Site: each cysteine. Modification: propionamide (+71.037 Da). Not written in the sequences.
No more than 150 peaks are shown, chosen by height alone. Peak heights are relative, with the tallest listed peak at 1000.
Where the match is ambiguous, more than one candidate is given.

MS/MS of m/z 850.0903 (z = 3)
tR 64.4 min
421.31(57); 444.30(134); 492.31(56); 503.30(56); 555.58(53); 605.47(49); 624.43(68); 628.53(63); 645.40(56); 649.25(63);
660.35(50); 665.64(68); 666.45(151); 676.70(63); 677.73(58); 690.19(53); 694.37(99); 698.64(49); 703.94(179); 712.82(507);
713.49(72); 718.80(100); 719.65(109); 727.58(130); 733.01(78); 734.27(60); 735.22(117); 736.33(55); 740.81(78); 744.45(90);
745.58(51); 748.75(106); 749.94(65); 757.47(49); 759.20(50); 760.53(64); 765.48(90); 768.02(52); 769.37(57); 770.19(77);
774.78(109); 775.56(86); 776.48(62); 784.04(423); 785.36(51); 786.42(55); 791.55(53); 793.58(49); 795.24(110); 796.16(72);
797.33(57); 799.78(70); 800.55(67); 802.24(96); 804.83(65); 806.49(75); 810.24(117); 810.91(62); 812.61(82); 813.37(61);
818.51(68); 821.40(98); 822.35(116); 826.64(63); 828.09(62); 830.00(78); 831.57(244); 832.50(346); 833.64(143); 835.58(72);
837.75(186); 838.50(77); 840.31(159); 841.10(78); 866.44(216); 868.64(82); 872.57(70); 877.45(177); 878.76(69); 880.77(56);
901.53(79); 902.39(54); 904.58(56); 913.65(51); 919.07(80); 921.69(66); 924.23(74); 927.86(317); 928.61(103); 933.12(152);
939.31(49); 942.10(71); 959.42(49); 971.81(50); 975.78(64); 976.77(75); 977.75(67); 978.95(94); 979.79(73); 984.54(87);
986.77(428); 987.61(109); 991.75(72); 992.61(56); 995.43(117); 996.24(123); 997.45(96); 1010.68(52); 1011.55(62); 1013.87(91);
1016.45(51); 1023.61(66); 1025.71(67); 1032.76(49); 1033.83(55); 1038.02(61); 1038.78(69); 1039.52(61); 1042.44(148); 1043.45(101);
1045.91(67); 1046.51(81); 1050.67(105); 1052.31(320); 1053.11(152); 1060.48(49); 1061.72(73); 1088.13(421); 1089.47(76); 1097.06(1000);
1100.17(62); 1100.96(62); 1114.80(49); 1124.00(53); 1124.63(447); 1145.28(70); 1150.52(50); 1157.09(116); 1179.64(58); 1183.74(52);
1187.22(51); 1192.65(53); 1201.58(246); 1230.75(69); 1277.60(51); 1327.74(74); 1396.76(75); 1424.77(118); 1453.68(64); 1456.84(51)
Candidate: GGQIPQLTDTLPDTNMTVYDQIK
Confidence: probable, 90%
Precursor error: -1.4 ppm
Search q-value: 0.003
Neutral mass: 2547.249 Da
Order taken from the database: G1-I4, P5-Q6, D9-T10, D13-T14, N15-M16, D20-I22
Fragment matches: y4 503.30 | y5 666.45 | b7 694.37 | y12++ 712.82 | b14++ 719.65 | y6 765.48 | y7 866.44 | y15-H2O++ 868.64 | y15++ 877.45 | y16++ 927.86 | b18-H2O++ 933.12 | y17++ 984.54 | b10 1011.55 | y19-H2O++ 1088.13 | y19++ 1097.06 | b11 1124.63 | b22++ 1201.58 | y11 1327.74 | y12 1424.77

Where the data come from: Sample details: run type: fraction series; organism: Methanosaeta and Candidatus Velamenicoccus archaeovorus (enrichment culture); material: cells; medium: methanogenic medium with limonene as carbon source; extract: 10 000 S pellet (10kS cells); fraction: gel slice 10. The digestion used trypsin. Which instrument and fragmentation? LTQ Orbitrap Velos and CID. Fragment m/z values are accurate only to about 0.5.